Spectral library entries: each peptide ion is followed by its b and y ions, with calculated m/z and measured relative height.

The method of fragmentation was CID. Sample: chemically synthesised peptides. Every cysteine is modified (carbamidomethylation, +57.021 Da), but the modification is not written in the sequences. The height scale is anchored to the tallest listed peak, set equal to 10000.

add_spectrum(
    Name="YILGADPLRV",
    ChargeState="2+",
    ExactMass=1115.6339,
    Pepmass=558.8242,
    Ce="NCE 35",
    peaks=[
    (999.562, 98, "b9"),
    (953.578, 94, "y9"),
    (843.461, 200, "b8"),
    (840.494, 10000, "y8"),
    (730.377, 13, "b7"),
    (727.410, 5596, "y7"),
    (670.388, 1172, "y6"),
    (633.324, 1506, "b6"),
    (599.351, 2661, "y5"),
    (518.297, 1536, "b5"),
    (500.285, 2830, "b9²⁺"),
    (484.324, 2507, "y4"),
    (477.293, 186, "y9²⁺"),
    (447.260, 402, "b4"),
    (420.751, 3501, "y8²⁺"),
    (390.239, 1901, "b3"),
    (387.271, 67, "y3"),
    (364.208, 4, "y7²⁺"),
    (300.179, 4, "y5²⁺"),
    (277.155, 4753, "b2"),
    (274.187, 162, "y2")
]
)

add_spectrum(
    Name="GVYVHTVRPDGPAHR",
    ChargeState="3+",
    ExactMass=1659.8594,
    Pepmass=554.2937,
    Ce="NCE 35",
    peaks=[
    (1341.714, 10, "y12"),
    (1124.585, 26, "b10"),
    (1009.558, 89, "b9"),
    (912.505, 64, "b8"),
    (905.470, 140, "y8"),
    (802.426, 39, "y14²⁺"),
    (756.404, 459, "b7"),
    (752.892, 5513, "y13²⁺"),
    (749.369, 949, "y7"),
    (743.881, 1740, "b14²⁺"),
    (675.352, 301, "b13²⁺"),
    (671.360, 3567, "y12²⁺"),
    (657.336, 529, "b6"),
    (652.316, 319, "y6"),
    (639.833, 347, "b12²⁺"),
    (621.826, 10000, "y11²⁺"),
    (591.307, 150, "b11²⁺"),
    (562.796, 874, "b10²⁺"),
    (556.288, 25, "b5"),
    (537.289, 4133, "y5"),
    (505.283, 702, "b9²⁺"),
    (502.773, 7227, "y9²⁺"),
    (480.268, 391, "y4"),
    (456.756, 1617, "b8²⁺"),
    (453.239, 807, "y8²⁺"),
    (419.229, 1025, "b4"),
    (383.215, 222, "y3"),
    (378.706, 214, "b7²⁺"),
    (375.188, 200, "y7²⁺"),
    (329.171, 153, "b6²⁺"),
    (320.160, 1826, "b3"),
    (312.178, 84, "y2"),
    (269.148, 191, "y5²⁺"),
    (175.119, 465, "y1"),
    (157.097, 56, "b2")
]
)

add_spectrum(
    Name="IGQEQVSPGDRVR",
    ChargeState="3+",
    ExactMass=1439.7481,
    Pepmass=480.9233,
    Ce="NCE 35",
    peaks=[
    (1167.575, 5, "b11"),
    (1013.549, 6, "y9"),
    (1011.474, 25, "b10"),
    (885.490, 1, "y8"),
    (839.426, 10, "b8"),
    (786.422, 7, "y7"),
    (742.373, 80, "b7"),
    (699.390, 202, "y6"),
    (664.339, 10000, "y12²⁺"),
    (635.829, 3245, "y11²⁺"),
    (633.826, 63, "b12²⁺"),
    (602.337, 5, "y5"),
    (584.291, 40, "b11²⁺"),
    (571.799, 5581, "y10²⁺"),
    (556.273, 253, "b5"),
    (545.315, 7, "y4"),
    (507.278, 1721, "y9²⁺"),
    (443.249, 1656, "y8²⁺"),
    (430.288, 137, "y3"),
    (428.214, 468, "b4"),
    (393.714, 3027, "y7²⁺"),
    (350.198, 798, "y6²⁺"),
    (301.672, 18, "y5²⁺"),
    (299.171, 535, "b3"),
    (274.187, 24, "y2"),
    (273.161, 8, "y4²⁺"),
    (215.648, 230, "y3²⁺"),
    (175.119, 59, "y1"),
    (171.113, 301, "b2")
]
)

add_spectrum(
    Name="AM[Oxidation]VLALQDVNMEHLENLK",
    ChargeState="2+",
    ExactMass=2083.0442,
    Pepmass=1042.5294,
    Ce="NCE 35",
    peaks=[
    (1937.946, 312, "b17"),
    (1865.979, 248, "y16"),
    (1824.862, 564, "b16"),
    (1766.911, 638, "y15"),
    (1710.819, 1915, "b15"),
    (1653.827, 4172, "y14"),
    (1582.789, 8271, "y13"),
    (1581.776, 2329, "b14"),
    (1469.705, 10000, "y12"),
    (1468.692, 2249, "b13"),
    (1341.647, 9663, "y11"),
    (1331.633, 1384, "b12"),
    (1226.620, 7144, "y10"),
    (1202.591, 1669, "b11"),
    (1127.551, 9370, "y9"),
    (1071.550, 975, "b10"),
    (1013.508, 3562, "y8"),
    (969.477, 2991, "b17²⁺"),
    (957.507, 3218, "b9"),
    (933.493, 4788, "y16²⁺"),
    (912.935, 2532, "b16²⁺"),
    (883.959, 4692, "y15²⁺"),
    (882.468, 5649, "y7"),
    (858.439, 2495, "b8"),
    (827.417, 3596, "y14²⁺"),
    (791.898, 1252, "y13²⁺"),
    (791.392, 1252, "b14²⁺"),
    (753.425, 5464, "y6"),
    (743.412, 1650, "b7"),
    (735.356, 689, "y12²⁺"),
    (671.327, 696, "y11²⁺"),
    (616.366, 3625, "y5"),
    (615.353, 3848, "b6"),
    (564.279, 430, "y9²⁺"),
    (503.282, 2664, "y4"),
    (502.269, 2524, "b5"),
    (431.232, 1084, "b4"),
    (374.240, 1433, "y3"),
    (318.148, 983, "b3")
]
)

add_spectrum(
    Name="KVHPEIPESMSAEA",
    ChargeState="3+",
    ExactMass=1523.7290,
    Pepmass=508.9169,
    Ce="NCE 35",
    peaks=[
    (1306.646, 1, "b12"),
    (1148.577, 2, "b10"),
    (1063.461, 3, "y10"),
    (1017.536, 4, "b9"),
    (934.419, 1, "y9"),
    (930.504, 3, "b8"),
    (821.335, 77, "y8"),
    (801.462, 12, "b7"),
    (724.282, 21, "y7"),
    (718.348, 10000, "b13²⁺"),
    (704.409, 134, "b6"),
    (698.824, 58, "y13²⁺"),
    (653.827, 4167, "b12²⁺"),
    (649.290, 87, "y12²⁺"),
    (618.308, 1074, "b11²⁺"),
    (595.239, 113, "y6"),
    (591.325, 39, "b5"),
    (574.792, 878, "b10²⁺"),
    (465.756, 606, "b8²⁺"),
    (462.282, 40, "b4"),
    (401.235, 79, "b7²⁺"),
    (377.167, 260, "y4"),
    (365.230, 86, "b3"),
    (352.708, 267, "b6²⁺"),
    (296.166, 34, "b5²⁺"),
    (290.135, 80, "y3"),
    (228.171, 30, "b2"),
    (219.098, 247, "y2"),
    (183.118, 37, "b3²⁺")
]
)

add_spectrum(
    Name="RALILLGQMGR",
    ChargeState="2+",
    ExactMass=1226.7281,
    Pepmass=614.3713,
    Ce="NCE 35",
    peaks=[
    (1071.634, 10000, "y10"),
    (1053.624, 4883, "b10"),
    (1000.597, 5845, "y9"),
    (996.602, 2759, "b9"),
    (887.513, 3428, "y8"),
    (865.562, 9980, "b8"),
    (774.429, 5386, "y7"),
    (737.503, 2494, "b7"),
    (680.482, 6787, "b6"),
    (661.345, 3875, "y6"),
    (567.398, 5435, "b5"),
    (548.261, 4954, "y5"),
    (536.321, 829, "y10²⁺"),
    (527.315, 1046, "b10²⁺"),
    (491.239, 1183, "y4"),
    (454.314, 2629, "b4"),
    (444.260, 385, "y8²⁺"),
    (433.285, 495, "b8²⁺"),
    (369.255, 671, "b7²⁺"),
    (363.181, 814, "y3"),
    (341.230, 1606, "b3"),
    (331.176, 442, "y6²⁺"),
    (284.202, 267, "b5²⁺"),
    (232.140, 442, "y2"),
    (228.146, 591, "b2"),
    (175.119, 449, "y1")
]
)

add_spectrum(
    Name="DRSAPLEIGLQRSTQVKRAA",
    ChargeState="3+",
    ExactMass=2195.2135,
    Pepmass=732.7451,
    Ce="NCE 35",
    peaks=[
    (1336.733, 61, "b12"),
    (1257.739, 24, "y11"),
    (1180.632, 100, "b11"),
    (1144.655, 156, "y10"),
    (1052.573, 61, "b10"),
    (1041.101, 126, "y19²⁺"),
    (1018.572, 251, "b18²⁺"),
    (1016.596, 115, "y9"),
    (963.050, 1208, "y18²⁺"),
    (940.521, 698, "b17²⁺"),
    (939.489, 185, "b9"),
    (919.534, 562, "y17²⁺"),
    (884.015, 1631, "y16²⁺"),
    (882.468, 342, "b8"),
    (876.474, 181, "b16²⁺"),
    (860.495, 789, "y8"),
    (835.489, 376, "y15²⁺"),
    (826.939, 240, "b15²⁺"),
    (773.463, 249, "y7"),
    (769.384, 978, "b7"),
    (714.426, 10000, "y13²⁺"),
    (712.386, 1078, "b13²⁺"),
    (672.415, 456, "y6"),
    (657.884, 774, "y12²⁺"),
    (640.341, 632, "b6"),
    (629.373, 410, "y11²⁺"),
    (544.357, 620, "y5"),
    (527.257, 211, "b5"),
    (470.248, 263, "b9²⁺"),
    (445.288, 343, "y4"),
    (430.751, 158, "y8²⁺"),
    (430.204, 222, "b4"),
    (387.235, 313, "y7²⁺"),
    (385.196, 351, "b7²⁺"),
    (359.167, 200, "b3"),
    (317.193, 172, "y3"),
    (272.135, 253, "b2"),
    (264.132, 27, "b5²⁺")
]
)